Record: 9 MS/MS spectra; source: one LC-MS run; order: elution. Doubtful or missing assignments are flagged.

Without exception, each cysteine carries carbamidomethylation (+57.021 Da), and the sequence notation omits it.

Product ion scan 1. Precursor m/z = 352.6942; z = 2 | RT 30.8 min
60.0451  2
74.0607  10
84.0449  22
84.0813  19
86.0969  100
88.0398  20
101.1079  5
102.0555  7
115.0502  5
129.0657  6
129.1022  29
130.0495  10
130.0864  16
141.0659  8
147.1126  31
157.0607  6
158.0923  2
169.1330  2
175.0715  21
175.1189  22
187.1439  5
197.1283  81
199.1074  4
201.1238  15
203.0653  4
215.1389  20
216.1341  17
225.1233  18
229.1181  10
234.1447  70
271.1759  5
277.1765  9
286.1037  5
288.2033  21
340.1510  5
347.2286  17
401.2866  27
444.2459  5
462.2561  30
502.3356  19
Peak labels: none made
Sequences that fit: unknown

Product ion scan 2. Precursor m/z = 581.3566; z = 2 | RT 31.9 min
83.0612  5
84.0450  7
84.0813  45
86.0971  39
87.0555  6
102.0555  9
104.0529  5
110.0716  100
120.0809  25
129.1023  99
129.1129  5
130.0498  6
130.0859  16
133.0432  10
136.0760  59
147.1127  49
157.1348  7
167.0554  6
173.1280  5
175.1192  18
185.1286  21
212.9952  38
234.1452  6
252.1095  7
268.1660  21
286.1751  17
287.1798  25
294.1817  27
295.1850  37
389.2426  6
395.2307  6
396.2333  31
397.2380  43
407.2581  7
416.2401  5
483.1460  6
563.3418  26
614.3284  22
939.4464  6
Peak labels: none made
Sequences that fit: none found

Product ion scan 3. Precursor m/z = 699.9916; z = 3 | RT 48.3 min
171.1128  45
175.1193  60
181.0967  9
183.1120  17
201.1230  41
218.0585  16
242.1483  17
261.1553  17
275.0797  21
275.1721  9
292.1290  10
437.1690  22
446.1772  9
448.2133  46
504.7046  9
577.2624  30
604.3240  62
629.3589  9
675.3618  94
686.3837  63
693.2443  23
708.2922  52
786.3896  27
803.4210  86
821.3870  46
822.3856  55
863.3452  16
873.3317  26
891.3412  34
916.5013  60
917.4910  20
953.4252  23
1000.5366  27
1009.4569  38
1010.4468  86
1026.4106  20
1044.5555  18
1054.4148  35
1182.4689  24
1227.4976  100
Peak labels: none made
Sequences that fit: not identified

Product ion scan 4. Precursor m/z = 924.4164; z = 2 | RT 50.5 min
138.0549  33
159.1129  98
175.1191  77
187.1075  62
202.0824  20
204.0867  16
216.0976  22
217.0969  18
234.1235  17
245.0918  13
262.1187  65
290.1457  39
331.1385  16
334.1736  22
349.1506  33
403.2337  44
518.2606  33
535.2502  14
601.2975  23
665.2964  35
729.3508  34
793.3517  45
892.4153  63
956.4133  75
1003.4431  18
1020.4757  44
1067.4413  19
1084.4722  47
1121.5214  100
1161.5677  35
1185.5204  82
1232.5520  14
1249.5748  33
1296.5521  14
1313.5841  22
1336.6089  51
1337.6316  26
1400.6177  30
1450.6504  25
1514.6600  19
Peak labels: none made
Sequences that fit: unknown

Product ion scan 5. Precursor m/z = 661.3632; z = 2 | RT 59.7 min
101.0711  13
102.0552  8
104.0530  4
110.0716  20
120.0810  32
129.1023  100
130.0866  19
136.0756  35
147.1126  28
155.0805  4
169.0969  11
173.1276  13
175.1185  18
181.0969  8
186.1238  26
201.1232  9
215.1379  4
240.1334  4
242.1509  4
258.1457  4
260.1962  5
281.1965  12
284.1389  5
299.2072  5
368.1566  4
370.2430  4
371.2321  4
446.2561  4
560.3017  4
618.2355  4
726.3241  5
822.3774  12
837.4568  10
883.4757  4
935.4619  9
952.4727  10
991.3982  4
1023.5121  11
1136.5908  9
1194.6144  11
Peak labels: none made
Sequences that fit: not identified

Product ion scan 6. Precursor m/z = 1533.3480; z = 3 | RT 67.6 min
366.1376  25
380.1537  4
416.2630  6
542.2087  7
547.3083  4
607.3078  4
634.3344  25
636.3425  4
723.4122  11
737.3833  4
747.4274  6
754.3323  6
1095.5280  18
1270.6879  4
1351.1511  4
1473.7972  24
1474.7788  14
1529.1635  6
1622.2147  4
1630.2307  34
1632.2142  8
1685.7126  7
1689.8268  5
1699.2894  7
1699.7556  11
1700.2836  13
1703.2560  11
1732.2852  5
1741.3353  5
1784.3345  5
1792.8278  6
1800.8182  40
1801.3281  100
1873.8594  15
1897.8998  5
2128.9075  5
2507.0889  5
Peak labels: none made
Sequences that fit: unidentified

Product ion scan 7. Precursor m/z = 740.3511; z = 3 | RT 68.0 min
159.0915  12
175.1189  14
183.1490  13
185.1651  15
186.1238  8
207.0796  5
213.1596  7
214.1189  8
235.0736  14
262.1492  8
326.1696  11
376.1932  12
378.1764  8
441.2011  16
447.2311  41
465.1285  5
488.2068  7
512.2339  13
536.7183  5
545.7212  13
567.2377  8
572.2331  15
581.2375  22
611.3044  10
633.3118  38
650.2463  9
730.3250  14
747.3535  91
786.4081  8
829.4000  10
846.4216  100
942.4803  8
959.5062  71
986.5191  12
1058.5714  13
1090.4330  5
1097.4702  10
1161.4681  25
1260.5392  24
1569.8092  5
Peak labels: none made
Sequences that fit: unidentified

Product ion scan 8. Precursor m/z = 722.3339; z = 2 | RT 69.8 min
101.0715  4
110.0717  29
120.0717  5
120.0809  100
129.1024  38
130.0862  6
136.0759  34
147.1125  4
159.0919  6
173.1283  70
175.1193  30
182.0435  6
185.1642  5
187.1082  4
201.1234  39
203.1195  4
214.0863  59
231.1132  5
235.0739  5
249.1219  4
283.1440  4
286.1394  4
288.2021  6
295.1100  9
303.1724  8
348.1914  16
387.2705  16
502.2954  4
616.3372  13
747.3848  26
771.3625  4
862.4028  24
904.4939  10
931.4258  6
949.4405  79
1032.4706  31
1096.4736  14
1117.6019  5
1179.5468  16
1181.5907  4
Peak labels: none made
Sequences that fit: unknown

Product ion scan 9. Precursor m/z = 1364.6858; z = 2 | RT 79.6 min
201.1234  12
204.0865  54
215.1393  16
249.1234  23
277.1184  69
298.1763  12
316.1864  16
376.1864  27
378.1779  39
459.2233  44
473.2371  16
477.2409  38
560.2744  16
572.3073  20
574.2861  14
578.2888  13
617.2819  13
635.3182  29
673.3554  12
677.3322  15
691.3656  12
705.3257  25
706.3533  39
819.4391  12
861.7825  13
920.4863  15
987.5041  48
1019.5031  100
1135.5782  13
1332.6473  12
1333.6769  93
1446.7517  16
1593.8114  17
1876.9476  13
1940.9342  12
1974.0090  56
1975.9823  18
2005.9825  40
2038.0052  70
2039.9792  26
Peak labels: none made
Sequences that fit: none found

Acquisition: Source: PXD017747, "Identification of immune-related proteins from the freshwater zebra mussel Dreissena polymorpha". The origin of the sample is Dreissena polymorpha. enzyme=trypsin. MS/MS acquired on Q Exactive HF.